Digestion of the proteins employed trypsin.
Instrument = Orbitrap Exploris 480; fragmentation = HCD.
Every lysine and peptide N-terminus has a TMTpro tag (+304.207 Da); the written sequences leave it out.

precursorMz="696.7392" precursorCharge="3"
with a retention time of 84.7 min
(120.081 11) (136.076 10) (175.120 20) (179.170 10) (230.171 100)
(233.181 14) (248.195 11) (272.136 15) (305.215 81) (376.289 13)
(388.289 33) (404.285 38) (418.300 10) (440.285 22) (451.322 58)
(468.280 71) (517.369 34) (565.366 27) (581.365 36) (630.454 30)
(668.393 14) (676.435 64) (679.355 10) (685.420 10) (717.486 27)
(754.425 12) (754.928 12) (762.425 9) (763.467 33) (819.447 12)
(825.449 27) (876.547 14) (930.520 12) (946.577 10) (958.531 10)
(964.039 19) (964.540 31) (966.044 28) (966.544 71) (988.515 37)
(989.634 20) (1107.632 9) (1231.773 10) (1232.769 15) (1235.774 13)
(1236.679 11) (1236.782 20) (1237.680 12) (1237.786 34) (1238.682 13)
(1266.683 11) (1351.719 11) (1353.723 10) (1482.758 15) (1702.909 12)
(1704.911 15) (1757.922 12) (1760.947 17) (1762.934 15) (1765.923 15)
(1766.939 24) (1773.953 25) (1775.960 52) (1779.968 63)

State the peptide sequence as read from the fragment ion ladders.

With a charge of 3+, the precursor at m/z 696.7392 amounts to 2087.196 Da as a neutral molecule.

y series (read from the C-terminus; start 19.018, water plus a proton):
y1 451.322: +432.304 = K(+304.21)
y2 565.366: +114.044 = N
y4 825.449: +260.083 = tentatively E + M, order unknown
y5 988.515: +163.066 = Y
Gap from the last y ion to MH+: 1099.69 = a stretch that the mass alone does not identify

Reading from the N-terminal end, the b series starts at a proton (1.007):
b1 468.280: +467.273 = Y with the terminal +304.21
b2 581.365: +113.085 = L/I
b3 668.393: +87.028 = S

Across the two ladders, b 668.393 to the complement of y 988.515: 432.30 = K(+304.21)

The steps fix YLSKY[260.083]NK, where a mass stands for residues that they leave open. L stands for leucine or isoleucine, which have the same mass.

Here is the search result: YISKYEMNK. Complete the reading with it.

260.083: EM, 260.083 by calculation
Its calculated mass is 2087.191 Da, and the precursor gives 2087.196.

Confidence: 99%
Fragment assignments: 451.322 is y1, 565.366 is y2, 825.449 is y4, 988.515 is y5, 754.425 is y7²⁺, 468.280 is b1, 581.365 is b2, 668.393 is b3, 762.425 is b7²⁺, 819.447 is b8²⁺, 440.285 is a1, 136.076 is imm(Y), 305.215 is cleaved tag, 754.928 is y7²⁺+i
Apparently also in the isolation window: VILSPQK [z=2] - 517.369 is b2, 630.454 is b3, 676.435 is y3, 717.486 is b4, 763.467 is y4, 876.547 is y5, 989.634 is y6